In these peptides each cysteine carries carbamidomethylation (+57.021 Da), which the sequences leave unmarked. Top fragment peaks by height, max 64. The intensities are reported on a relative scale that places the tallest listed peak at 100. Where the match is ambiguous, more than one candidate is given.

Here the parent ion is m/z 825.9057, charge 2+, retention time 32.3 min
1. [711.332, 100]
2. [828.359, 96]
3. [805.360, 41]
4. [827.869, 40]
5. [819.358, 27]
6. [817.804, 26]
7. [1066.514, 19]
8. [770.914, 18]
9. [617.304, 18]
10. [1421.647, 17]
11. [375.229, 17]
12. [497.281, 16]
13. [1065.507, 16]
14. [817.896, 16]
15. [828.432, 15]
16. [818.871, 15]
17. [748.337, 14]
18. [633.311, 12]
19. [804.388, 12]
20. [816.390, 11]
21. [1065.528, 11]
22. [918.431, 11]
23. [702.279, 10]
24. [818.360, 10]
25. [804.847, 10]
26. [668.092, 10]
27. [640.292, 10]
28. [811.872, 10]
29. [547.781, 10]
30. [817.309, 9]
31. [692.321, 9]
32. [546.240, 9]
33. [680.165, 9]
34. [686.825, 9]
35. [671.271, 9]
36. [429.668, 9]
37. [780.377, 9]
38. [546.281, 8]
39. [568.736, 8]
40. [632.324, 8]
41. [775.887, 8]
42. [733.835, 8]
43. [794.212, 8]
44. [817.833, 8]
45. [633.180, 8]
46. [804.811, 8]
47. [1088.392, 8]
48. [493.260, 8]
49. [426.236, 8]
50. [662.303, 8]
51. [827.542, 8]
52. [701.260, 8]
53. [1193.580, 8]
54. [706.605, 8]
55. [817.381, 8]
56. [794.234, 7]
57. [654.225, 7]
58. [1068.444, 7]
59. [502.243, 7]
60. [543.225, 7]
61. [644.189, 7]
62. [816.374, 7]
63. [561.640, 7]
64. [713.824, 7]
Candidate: TKPMQFLGDEETVR
Est. probability: 99%
Mods: none; Formula: C71H115N19O24S; Calculated mass: 1649.8083 Da; Error: -6.9 ppm; Matched intensity: 29%; Backbone bonds with an ion: 8 of 13; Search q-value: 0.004; Neutral mass: 1649.797 Da; Stretches of unproven order: T1-K2, P3-M4, T12-R14
What each peak is: 375.229 y3, 633.311 y5, 748.337 y6, 805.360 y7, 918.431 y8, 1065.528 y9, 1193.580 y10, 1421.647 y12, 711.332 y12(2+), 828.432 b7-18, 817.381 prec-17(2+), 617.304 internal PMQFL

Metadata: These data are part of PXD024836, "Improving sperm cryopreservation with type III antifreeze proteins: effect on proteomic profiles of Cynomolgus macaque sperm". Experimental condition: organism: Macaca fascicularis; material: sperm. Digestion enzyme: trypsin. The instrument used was timsTOF Pro.